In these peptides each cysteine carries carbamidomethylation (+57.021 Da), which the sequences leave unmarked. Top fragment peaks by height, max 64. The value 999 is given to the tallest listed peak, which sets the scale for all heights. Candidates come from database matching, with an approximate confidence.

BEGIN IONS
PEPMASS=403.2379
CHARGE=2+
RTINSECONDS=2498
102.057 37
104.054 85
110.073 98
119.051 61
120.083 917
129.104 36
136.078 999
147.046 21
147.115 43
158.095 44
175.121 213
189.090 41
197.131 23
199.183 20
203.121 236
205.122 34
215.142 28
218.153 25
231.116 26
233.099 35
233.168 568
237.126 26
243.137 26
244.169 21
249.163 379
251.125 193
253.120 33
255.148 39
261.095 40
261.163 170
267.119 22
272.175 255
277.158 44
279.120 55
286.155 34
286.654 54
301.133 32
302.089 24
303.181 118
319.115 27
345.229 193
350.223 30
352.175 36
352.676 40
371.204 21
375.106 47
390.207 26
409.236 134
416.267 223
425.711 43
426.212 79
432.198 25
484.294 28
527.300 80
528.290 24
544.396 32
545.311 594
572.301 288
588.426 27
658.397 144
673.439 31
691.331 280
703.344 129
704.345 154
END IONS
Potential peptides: {"FLEIGAR": "99%"}
Modified residues: none | Formula: C37H60N10O10 | Calculated monoisotopic mass: 804.4494 Da | Mass error: +14.7 ppm | Explained intensity: 40% | Cleavages seen: 5 of 6 | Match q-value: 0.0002 | Neutral mass: 804.461 Da | Stretches of unproven order: G5-A6
Peak labels: 102.057 -> immonium E, 120.083 -> immonium F, 158.095 -> y1-NH3+, 175.121 -> y1+, 233.168 -> a2+, 261.163 -> b2+, 286.155 -> y3-NH3+, 303.181 -> y3+, 390.207 -> b3+, 416.267 -> y4+, 527.300 -> y5-H2O+, 528.290 -> y5-NH3+, 545.311 -> y5+, 658.397 -> y6+

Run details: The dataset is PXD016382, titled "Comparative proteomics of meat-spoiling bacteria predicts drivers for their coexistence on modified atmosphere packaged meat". The sample: material: bacterial cells; medium: meat simulation medium; time: exponential growth phase. For digestion, trypsin was used. Fragmentation: HCD; instrument: Q Exactive HF-X.